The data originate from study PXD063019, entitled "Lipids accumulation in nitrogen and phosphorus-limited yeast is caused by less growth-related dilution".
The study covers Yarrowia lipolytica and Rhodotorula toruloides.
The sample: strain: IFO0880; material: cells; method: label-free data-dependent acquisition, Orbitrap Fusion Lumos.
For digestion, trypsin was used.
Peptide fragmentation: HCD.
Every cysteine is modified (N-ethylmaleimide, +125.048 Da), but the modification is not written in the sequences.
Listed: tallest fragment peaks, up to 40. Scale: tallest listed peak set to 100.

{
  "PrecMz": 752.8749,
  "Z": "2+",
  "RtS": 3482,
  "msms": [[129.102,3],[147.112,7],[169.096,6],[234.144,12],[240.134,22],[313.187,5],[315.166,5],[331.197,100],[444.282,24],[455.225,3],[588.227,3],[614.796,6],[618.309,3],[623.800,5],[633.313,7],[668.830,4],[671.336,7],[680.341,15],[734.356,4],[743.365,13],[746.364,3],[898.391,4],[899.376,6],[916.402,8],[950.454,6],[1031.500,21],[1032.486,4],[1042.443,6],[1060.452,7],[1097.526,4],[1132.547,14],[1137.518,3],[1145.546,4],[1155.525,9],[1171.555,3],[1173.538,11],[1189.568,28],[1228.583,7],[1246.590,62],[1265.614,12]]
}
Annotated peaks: 147.11 y1; 234.14 y2; 618.31 y6; 746.36 y8; 950.45 y10; 1097.53 y11; 1265.61 y13; 633.31 y13^2; 668.83 y14^2; 169.10 b2; 240.13 b3; 129.10 y1-18; 671.34 y7-18
Top hit: PAAPAFGFGAPTDASK (prob. 99%)
PTMs: none; Calculated mass: 1503.7358 Da; Intensity explained: 20%; Cleavages seen: 8 of 15; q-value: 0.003; Protein match: Uncharacterized protein (FGENESH: predicted gene_5.228, A0A0K3CE23); Position in protein: 1022-1037; Neutral mass: 1503.735 Da; Order not fixed by the main ion series: P1-A2, P4-A5, G7-F8, G9-A10, P11-A14